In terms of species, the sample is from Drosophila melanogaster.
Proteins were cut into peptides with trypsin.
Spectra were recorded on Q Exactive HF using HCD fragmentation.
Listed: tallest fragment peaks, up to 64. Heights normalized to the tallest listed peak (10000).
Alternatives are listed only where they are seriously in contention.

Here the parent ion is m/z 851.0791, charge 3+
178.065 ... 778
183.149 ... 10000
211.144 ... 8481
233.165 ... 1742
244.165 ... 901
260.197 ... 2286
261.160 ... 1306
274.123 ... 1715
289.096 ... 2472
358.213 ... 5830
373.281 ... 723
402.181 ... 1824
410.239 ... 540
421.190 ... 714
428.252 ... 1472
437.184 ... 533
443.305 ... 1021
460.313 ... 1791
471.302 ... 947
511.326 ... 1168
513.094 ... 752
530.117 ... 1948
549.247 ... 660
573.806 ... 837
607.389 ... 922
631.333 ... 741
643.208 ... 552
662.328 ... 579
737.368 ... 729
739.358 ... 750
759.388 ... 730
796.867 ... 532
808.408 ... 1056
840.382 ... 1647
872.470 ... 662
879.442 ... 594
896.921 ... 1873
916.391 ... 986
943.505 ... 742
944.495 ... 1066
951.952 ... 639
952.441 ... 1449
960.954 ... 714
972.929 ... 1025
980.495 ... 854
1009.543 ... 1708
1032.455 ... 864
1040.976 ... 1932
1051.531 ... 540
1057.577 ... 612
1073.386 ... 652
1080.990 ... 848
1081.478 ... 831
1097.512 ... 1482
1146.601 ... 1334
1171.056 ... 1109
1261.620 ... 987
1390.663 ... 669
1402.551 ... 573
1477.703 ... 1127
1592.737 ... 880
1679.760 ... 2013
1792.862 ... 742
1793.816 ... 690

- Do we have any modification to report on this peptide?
  Reportable modification: yes; carbamidomethylation on C5 and carbamidomethylation on C14.

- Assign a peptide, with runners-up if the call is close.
  PLFLC(cam)QLSDSEDHC(cam)ELFSLIK
Est. probability: 99%
Runners-up: n/a

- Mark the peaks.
  260.197 y2
373.281 y3
460.313 y4
607.389 y5
1009.543 y8
1146.601 y9
573.806 y9^2+
1261.620 y10
1390.663 y11
1477.703 y12
739.358 y12^2+
1592.737 y13
796.867 y13^2+
1679.760 y14
840.382 y14^2+
1792.862 y15
896.921 y15^2+
960.954 y16^2+
1040.976 y17^2+
1097.512 y18^2+
1171.056 y19^2+
211.144 b2
358.213 b3
471.302 b4
631.333 b5
759.388 b6
872.470 b7
916.391 b15^2+
972.929 b16^2+
951.952 y16-18^2+
952.441 y16-17^2+
1032.455 y17-17^2+
1081.478 b18-17^2+
183.149 a2
443.305 a4
233.165 internal LF-28
261.160 internal LF
274.123 internal LC(cam)
289.096 internal C(cam)Q
402.181 internal LC(cam)Q
421.190 internal FLC(cam)
549.247 internal FLC(cam)Q